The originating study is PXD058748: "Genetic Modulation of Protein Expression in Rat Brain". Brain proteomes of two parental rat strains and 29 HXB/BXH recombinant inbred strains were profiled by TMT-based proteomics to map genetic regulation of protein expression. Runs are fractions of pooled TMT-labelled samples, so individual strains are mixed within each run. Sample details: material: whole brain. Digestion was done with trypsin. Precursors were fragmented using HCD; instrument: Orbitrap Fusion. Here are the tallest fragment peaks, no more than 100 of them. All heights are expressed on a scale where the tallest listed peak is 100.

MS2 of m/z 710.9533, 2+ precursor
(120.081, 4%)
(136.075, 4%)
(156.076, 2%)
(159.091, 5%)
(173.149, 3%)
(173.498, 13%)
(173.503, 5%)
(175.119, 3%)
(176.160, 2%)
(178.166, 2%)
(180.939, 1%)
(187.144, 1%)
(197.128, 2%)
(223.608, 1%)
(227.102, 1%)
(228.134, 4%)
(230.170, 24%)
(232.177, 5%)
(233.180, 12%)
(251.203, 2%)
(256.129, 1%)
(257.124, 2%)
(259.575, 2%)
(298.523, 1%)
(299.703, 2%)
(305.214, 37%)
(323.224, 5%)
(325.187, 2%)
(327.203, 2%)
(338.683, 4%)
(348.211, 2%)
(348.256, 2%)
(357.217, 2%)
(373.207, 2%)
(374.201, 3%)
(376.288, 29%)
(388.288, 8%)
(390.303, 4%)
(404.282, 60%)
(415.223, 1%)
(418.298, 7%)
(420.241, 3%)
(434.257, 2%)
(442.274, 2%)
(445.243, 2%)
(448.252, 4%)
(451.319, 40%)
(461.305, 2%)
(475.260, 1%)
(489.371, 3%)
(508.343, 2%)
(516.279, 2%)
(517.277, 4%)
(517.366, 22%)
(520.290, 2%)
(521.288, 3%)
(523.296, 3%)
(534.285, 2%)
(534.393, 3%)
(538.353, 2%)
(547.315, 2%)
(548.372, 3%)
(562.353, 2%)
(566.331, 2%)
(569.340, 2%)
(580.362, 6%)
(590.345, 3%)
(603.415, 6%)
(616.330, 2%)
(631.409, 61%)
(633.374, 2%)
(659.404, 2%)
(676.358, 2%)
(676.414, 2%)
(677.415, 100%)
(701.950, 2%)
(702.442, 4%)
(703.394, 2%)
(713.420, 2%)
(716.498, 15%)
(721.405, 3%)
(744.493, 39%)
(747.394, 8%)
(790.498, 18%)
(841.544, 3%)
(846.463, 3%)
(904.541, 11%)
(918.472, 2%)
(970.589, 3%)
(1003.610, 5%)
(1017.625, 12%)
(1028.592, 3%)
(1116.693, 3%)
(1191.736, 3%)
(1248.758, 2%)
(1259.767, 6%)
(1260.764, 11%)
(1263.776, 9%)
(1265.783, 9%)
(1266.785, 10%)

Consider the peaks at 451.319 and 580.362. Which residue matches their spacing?
The match is glutamate (E): gap 129.043, residue mass 129.043.

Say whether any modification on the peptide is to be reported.
Yes, this peptide carries a TMTpro tag on the N-terminus and a TMTpro tag on K8.

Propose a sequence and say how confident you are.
{"[+304.2071]-VGGILPEK[+304.2071]": "98%"}

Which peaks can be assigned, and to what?
internal-PE 227.102, internal-GGI 228.134, whole tag 305.214, a1+ 376.288, b1+ 404.282, y1+ 451.319, b2+ 461.305, y2-H2O+ 562.353, y2+ 580.362, a4+ 603.415, b4+ 631.409, y3-H2O+ 659.404, y3+ 677.415, precursor-H2O++ 701.950, precursor-NH3++ 702.442, a5+ 716.498, b5+ 744.493, y4+ 790.498, b6+ 841.544, b7+ 970.589, y7+ 1017.625

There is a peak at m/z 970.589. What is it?
m/z 970.589 is due to b7+, that is, the first 7 residues (VGGILPE), charge 1+.

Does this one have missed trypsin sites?
No, none.

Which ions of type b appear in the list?
b1, b2, b4, b5, b6 and b7.

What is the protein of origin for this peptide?
Heparan sulfate proteoglycan 2 (Hspg2, F1LTJ5), residues 3347 to 3354 (other genes whose proteins hold it: 1).